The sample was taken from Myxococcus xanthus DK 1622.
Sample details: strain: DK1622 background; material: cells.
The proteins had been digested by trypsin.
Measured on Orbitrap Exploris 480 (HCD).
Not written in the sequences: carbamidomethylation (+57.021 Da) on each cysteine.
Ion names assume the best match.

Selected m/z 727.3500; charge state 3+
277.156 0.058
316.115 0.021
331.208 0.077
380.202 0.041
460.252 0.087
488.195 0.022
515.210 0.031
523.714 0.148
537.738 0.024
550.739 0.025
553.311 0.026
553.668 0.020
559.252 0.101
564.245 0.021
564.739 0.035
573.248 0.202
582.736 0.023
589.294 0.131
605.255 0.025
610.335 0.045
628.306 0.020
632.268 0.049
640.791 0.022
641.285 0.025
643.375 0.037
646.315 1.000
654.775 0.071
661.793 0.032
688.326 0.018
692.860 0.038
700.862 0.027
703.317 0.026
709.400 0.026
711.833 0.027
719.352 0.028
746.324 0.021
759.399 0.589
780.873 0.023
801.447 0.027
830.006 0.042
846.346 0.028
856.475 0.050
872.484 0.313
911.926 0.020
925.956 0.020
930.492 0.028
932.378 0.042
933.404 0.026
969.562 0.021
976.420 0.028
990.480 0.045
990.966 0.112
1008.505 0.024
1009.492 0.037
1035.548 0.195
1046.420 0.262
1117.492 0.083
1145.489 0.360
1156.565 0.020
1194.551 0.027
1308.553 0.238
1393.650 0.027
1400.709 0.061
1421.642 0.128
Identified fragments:
331.208 → y3 +VGR
460.252 → y4 +E
589.294 → y5 +E
646.315 → y6 +G
759.399 → y7 +I
380.202 → y7(2+)
872.484 → y8 +L
1035.548 → y9 +Y
925.956 → y16(2+)
990.480 → y17(2+) +E
932.378 → b8
1046.420 → b9 +N
523.714 → b9(2+)
1145.489 → b10 +V
573.248 → b10(2+)
1308.553 → b11 +Y
654.775 → b11(2+)
1421.642 → b12 +L
628.306 → y6-H2O
564.245 → b10-H2O(2+)
564.739 → b10-NH3(2+)
1117.492 → a10
1393.650 → a12
277.156 → int(YL)
316.115 → int(GEE)
Top hit: AEEMERDANVYLIGEEVGR (confident)
Modifications: none
Calculated monoisotopic mass: 2179.0215 Da
Precursor mass error: +3.0 ppm
Bonds covered: 11 of 18
Protein match: Pyruvate dehydrogenase complex, E1 component, pyruvate dehydrogenase, beta subunit (pdhB, Q1D8Y7)
Protein positions: 15-33
Species: Myxococcus xanthus
Observed mass: 2179.028 Da
Cleavage: one end was not made by the enzyme